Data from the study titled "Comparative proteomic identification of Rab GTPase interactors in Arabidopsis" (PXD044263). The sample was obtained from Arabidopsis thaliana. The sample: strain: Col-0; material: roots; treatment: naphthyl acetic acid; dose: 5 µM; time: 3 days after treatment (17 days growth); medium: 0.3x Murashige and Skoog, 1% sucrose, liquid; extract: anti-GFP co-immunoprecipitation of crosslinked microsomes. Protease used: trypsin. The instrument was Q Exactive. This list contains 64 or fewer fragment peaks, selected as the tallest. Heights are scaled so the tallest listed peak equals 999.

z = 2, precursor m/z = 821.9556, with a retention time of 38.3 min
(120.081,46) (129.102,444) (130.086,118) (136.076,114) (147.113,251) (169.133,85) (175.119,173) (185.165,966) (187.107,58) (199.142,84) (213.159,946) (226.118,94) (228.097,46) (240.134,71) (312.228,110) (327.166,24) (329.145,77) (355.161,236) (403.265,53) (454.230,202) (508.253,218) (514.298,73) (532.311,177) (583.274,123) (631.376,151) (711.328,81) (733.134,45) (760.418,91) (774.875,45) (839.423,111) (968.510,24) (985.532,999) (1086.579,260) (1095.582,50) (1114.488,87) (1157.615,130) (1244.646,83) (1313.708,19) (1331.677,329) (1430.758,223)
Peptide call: LVVSSATPQEVEQKK (near certain)
Calculated monoisotopic mass: 1641.8938 Da; Precursor error: +1.8 ppm; Explained intensity: 84%; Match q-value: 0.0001; Neutral mass: 1641.897 Da; Order taken from the database: L1-V2, P8-Q9, Q13-K14
Fragment assignments: [(129.102, "y1-H2O"), (130.086, "y1-NH3"), (147.113, "y1"), (185.165, "a2"), (187.107, "int. VS"), (199.142, "int. VV"), (213.159, "b2"), (226.118, "int. PQ"), (312.228, "b3"), (327.166, "int. TPQ"), (355.161, "int. PQE"), (403.265, "y3"), (454.230, "int. PQEV"), (514.298, "y4-H2O"), (532.311, "y4"), (583.274, "int. PQEVE"), (631.376, "y5"), (711.328, "int. PQEVEQ"), (760.418, "y6"), (968.510, "y8-NH3"), (985.532, "y8"), (1086.579, "y9"), (1157.615, "y10"), (1244.646, "y11"), (1331.677, "y12"), (1430.758, "y13")]